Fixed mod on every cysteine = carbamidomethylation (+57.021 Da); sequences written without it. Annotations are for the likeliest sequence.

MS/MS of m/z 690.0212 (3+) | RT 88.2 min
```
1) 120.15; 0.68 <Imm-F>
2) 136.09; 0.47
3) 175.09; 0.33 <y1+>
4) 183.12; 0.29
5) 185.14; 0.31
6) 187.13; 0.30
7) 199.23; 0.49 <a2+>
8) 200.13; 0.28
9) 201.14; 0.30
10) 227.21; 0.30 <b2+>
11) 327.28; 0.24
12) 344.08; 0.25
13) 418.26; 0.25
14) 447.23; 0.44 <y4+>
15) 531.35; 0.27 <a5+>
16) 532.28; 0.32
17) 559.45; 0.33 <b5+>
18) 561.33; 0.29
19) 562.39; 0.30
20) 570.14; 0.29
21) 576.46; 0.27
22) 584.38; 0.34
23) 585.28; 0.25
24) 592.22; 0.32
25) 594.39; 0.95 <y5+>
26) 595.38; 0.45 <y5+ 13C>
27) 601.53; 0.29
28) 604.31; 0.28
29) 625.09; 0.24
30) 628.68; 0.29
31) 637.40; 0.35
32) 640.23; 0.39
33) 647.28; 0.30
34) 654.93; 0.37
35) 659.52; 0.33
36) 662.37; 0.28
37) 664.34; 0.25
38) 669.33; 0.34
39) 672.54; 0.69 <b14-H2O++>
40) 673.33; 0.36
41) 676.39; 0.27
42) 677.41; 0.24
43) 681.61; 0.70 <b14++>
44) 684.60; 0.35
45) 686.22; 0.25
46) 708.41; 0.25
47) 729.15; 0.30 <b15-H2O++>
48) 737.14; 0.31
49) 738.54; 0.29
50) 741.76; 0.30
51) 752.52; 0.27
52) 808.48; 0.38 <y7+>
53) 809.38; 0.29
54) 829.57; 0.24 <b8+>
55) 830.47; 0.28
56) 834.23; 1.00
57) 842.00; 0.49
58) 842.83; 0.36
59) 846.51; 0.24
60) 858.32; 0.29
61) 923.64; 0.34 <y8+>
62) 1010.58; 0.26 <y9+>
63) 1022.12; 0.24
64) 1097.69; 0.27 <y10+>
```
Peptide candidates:
1) LLNAFQAAAASSDTLFSNAR | high, 99%
Mods: none; Molecular formula: C90H142N26O30; Precursor mass error: +1.6 ppm; Explained intensity: 33%; Precursor neutral mass: 2067.042 Da; Residues the ladder does not order: N3-F5, Q6-A8, S17-A19

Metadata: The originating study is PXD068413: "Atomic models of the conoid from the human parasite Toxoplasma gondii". Organism of origin: Toxoplasma gondii. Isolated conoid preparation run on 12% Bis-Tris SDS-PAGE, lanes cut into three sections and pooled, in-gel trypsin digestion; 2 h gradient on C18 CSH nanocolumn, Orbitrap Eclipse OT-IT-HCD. The digesting enzyme was trypsin. The peptides were measured on Orbitrap Eclipse. MS2 resolution: low (0.5 m/z tolerance).